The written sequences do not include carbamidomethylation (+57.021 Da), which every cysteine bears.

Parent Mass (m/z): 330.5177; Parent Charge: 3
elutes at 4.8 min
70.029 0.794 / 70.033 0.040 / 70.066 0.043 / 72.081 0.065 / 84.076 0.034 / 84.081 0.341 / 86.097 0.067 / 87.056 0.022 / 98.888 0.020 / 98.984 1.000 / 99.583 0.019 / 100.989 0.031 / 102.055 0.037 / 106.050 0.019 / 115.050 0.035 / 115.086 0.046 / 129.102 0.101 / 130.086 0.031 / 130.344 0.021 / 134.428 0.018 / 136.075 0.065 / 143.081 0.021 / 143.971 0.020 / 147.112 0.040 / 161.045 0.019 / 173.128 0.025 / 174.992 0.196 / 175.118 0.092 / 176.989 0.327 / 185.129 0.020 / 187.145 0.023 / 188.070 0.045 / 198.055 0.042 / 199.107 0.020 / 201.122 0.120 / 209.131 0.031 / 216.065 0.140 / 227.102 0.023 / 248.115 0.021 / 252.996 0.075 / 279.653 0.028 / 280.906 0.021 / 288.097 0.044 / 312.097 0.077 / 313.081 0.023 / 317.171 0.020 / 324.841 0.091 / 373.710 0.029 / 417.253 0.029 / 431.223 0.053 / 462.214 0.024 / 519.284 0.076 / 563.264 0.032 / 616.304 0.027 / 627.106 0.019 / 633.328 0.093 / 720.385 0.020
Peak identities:
- y1, 175.118
- y3, 417.253
- y3 2+, 209.131
- y5, 633.328
- y5 2+, 317.171
- y6 2+, 373.710
- y7 2+, 431.223
- y5-NH3, 616.304
- b2-NH3, 227.102
- parent-NH3 3+, 324.841
- Imm-K-NH3, 84.081
- Imm-L/I, 86.097
- Imm-N, 87.056
- Imm-E, 102.055
Rank 1: KDISENKR (strong, 90%)
Modifications: none
Theoretical neutral mass: 988.5302 Da
Cleavages seen: 5 of 7
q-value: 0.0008
Observed mass: 988.531 Da
Order not shown by the fragments: S4-E5, N6-K7

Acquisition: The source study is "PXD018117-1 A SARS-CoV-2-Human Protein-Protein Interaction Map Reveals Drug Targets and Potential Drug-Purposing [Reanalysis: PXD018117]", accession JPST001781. The digest was prepared with trypsin. The spectra were recorded on Q Exactive Plus.